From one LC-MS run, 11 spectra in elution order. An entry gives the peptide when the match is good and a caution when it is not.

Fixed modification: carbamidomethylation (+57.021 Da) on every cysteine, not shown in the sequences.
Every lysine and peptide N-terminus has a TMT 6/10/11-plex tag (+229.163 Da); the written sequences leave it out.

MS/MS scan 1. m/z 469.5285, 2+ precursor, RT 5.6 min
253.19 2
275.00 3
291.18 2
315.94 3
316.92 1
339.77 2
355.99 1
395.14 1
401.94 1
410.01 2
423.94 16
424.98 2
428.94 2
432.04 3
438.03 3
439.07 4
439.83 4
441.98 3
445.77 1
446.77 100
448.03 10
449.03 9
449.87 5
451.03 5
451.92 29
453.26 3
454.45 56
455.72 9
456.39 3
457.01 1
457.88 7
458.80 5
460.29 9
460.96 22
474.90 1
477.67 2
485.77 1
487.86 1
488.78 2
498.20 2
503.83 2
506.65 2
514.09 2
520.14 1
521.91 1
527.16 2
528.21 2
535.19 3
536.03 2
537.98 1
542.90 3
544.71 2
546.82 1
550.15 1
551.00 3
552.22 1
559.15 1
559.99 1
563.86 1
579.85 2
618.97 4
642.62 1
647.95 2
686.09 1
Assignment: unassigned

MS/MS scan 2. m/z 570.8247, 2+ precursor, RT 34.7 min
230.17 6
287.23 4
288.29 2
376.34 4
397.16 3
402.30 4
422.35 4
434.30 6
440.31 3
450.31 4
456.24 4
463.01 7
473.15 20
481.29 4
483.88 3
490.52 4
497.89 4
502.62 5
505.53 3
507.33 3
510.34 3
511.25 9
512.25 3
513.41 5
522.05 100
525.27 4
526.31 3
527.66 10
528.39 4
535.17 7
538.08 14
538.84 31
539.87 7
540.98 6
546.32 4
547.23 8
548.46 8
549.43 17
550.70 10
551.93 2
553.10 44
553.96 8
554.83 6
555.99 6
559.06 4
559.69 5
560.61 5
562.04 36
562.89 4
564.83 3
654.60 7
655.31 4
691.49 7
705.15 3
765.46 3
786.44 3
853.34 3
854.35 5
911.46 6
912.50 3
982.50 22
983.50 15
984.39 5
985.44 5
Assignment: no reliable match

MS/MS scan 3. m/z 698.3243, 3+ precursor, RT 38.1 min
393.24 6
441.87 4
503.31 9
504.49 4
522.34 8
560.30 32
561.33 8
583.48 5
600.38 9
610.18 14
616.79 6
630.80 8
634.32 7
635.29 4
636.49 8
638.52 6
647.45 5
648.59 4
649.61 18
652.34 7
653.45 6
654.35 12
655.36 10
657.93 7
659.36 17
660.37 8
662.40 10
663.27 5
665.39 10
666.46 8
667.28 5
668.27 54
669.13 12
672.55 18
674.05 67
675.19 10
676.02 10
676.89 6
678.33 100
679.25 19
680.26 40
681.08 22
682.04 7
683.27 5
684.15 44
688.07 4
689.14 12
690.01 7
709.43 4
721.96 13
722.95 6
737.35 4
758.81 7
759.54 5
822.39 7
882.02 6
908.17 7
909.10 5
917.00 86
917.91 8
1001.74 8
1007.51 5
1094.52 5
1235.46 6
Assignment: no confident match

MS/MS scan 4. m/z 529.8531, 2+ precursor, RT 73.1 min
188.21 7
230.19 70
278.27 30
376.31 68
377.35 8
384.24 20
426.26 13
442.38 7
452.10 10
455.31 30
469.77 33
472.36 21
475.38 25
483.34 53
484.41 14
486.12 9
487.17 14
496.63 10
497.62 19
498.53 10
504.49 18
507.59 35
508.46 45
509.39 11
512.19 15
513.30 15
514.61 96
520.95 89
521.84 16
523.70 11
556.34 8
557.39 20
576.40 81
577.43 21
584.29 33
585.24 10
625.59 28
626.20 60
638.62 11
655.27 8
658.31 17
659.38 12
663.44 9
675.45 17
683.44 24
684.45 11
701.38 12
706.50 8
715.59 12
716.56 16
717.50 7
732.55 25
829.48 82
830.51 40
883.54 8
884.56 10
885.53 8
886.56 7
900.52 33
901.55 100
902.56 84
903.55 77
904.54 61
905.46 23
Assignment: unknown

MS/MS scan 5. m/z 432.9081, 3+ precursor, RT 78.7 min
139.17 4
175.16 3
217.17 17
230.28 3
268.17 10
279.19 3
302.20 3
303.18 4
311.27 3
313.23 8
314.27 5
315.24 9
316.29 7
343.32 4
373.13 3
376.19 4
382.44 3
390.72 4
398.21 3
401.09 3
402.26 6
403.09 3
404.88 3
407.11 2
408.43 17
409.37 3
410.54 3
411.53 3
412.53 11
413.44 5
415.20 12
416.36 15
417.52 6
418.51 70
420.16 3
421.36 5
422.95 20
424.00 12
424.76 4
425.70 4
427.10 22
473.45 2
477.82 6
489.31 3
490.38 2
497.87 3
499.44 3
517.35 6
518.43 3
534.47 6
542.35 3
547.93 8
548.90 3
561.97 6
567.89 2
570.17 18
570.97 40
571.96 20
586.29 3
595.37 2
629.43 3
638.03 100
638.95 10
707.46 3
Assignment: no peptide assigned

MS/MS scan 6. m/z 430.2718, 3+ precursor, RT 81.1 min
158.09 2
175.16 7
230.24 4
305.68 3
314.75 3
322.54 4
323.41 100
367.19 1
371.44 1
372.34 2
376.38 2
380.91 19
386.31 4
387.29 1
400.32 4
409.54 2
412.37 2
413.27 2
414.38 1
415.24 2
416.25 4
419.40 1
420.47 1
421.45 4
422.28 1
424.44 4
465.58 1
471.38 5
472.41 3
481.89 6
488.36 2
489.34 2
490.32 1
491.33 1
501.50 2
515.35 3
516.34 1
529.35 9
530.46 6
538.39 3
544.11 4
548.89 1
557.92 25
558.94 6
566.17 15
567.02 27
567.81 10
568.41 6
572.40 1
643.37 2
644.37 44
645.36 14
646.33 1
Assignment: GLEDLKR, 80% / other, 20%
What each peak is:
y1: 175.16
y4++: 380.91
b2: 400.32
y2-NH3: 515.35
y2-NH3 isotope: 516.34
b3: 529.35
b6++: 557.92
b4: 644.37
b4 isotope: 645.36

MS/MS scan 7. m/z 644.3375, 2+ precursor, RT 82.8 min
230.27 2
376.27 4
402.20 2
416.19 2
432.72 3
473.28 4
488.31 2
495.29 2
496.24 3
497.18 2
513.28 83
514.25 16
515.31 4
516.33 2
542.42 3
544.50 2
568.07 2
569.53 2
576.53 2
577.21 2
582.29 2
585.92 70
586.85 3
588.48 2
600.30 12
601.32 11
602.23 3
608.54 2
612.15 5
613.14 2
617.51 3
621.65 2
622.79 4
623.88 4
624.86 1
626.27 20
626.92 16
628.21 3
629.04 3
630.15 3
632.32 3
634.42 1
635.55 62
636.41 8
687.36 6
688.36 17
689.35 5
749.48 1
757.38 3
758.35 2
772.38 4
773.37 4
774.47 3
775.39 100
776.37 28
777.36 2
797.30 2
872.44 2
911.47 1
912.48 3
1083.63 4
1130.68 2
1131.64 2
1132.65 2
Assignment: EEISSPPNSV, 95%
Molecular formula: C52[13C]4H91N12[15N]O21
Backbone bonds with an ion: 5 of 9
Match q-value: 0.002
What each peak is:
y4: 416.19
y5-NH3: 496.24
y5: 513.28
y5 isotope: 514.25
y6: 600.30
b3: 601.32
b3 isotope: 602.23
parent-H2O++: 635.55
y7: 687.36
b4: 688.36
b4 isotope: 689.35
b5-H2O: 757.38
b5-H2O isotope: 758.35
b5: 775.39
b5 isotope: 776.37
b6: 872.44
y9-NH3: 912.48
b8: 1083.63

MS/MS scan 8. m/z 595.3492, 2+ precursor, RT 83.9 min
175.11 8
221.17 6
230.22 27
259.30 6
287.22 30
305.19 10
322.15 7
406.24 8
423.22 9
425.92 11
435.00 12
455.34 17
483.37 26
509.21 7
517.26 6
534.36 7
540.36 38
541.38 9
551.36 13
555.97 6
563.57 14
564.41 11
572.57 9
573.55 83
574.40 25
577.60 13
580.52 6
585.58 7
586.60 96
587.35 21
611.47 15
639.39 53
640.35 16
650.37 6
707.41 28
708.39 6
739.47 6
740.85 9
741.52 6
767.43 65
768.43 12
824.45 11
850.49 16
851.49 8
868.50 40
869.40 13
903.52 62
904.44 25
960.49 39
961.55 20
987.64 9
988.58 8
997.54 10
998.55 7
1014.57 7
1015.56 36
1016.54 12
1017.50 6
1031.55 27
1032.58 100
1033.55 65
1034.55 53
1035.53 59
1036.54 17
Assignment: GPVGVQTFR, 99%
Molecular formula: C51[13C]4H89N14[15N]O14
Backbone bonds with an ion: 7 of 8
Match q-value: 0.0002
What each peak is:
y1: 175.11
a1: 259.30
b1: 287.22
y2-NH3: 305.19
y2: 322.15
y3-NH3: 406.24
y3: 423.22
a3: 455.34
b3: 483.37
y4-NH3: 534.36
b4: 540.36
b4 isotope: 541.38
y4: 551.36
parent-H2O++: 586.60
b5: 639.39
b5 isotope: 640.35
y5: 650.37
y6: 707.41
y6 isotope: 708.39
a6: 739.47
b6: 767.43
b6 isotope: 768.43
b7-H2O: 850.49
b7: 868.50
b7 isotope: 869.40
y8: 903.52
y8 isotope: 904.44
a8: 987.64
b8-H2O: 997.54
b8: 1015.56
b8 isotope: 1016.54

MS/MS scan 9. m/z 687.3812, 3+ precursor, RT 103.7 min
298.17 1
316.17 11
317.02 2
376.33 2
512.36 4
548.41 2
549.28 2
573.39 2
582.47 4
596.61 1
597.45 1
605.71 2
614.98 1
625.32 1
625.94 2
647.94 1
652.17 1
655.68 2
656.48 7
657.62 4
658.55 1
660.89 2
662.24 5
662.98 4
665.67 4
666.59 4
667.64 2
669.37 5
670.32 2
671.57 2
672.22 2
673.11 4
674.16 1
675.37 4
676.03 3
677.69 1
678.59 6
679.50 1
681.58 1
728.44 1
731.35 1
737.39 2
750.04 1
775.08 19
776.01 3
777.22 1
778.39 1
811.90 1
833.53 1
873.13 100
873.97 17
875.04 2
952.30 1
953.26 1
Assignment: no peptide assigned

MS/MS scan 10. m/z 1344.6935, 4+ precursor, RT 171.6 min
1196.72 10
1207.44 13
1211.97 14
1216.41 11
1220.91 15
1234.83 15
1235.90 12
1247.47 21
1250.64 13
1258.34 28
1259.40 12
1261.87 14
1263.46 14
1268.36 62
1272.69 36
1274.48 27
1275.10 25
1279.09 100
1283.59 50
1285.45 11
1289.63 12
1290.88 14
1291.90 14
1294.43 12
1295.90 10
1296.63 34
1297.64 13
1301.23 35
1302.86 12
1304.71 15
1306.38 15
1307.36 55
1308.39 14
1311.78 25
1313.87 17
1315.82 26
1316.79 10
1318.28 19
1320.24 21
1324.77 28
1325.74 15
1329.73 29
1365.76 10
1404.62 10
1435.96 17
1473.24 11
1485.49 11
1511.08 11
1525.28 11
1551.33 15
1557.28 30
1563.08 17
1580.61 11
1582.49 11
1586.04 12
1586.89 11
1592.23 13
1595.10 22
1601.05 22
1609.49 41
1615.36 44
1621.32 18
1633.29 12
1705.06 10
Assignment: unknown

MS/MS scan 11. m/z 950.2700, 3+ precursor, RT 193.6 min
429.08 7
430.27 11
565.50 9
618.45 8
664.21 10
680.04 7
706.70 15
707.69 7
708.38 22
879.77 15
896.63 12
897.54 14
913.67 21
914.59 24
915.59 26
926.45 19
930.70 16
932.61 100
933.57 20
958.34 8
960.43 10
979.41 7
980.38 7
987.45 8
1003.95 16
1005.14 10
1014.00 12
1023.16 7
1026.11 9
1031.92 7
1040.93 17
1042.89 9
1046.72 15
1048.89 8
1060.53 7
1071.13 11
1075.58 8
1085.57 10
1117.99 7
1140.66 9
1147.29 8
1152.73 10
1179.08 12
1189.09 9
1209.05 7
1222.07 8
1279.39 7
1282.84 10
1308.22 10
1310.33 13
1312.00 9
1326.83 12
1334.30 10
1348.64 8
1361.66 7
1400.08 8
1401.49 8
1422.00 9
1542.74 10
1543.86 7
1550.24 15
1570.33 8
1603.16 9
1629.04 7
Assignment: no confident match

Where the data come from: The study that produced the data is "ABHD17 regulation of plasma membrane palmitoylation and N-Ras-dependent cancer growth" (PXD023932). Species sampled: Homo sapiens. The digest was prepared with trypsin. The experiment used CID for fragmentation. Expect fragment mass errors of up to 0.5 m/z.